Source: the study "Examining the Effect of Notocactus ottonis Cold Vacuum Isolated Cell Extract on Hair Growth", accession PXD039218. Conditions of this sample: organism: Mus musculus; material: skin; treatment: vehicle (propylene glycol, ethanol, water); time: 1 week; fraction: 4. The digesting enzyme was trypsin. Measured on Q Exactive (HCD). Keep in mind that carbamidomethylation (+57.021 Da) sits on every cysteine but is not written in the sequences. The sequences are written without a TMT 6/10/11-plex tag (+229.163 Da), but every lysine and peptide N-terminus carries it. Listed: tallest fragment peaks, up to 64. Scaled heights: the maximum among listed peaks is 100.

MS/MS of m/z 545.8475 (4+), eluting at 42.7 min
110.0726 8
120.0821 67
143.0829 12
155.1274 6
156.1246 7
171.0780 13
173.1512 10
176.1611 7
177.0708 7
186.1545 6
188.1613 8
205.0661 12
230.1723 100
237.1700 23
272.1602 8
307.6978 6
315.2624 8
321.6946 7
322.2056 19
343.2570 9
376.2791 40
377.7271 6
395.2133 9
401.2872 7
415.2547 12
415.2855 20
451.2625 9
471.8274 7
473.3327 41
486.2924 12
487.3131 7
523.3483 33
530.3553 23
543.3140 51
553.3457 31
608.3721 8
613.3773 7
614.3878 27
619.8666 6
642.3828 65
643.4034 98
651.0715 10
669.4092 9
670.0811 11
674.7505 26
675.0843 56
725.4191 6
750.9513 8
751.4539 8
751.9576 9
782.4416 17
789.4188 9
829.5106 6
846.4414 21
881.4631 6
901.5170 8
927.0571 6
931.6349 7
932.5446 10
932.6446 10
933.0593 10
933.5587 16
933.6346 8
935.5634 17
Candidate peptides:
- IKEIKENDFK	firm, 99%
Formula: C89[13C]16H174N18[15N]4O26
Mass error: +10.1 ppm
Cleavages seen: 6 of 9
Protein: Asporin (Aspn, Q99MQ4)
Order not fixed by the main ion series: K2-E3, E6-D8
Peak assignments: Imm-F (120.0821), intact tag (230.1723), a1 (315.2624), b1 (343.2570), y1 (376.2791), b3^2+ (415.2855), b4^2+ (471.8274), y2 (523.3483), b8^3+ (553.3457), y9^3+ (613.3773), y6^2+ (619.8666), b8^2+ (829.5106), y5 (881.4631)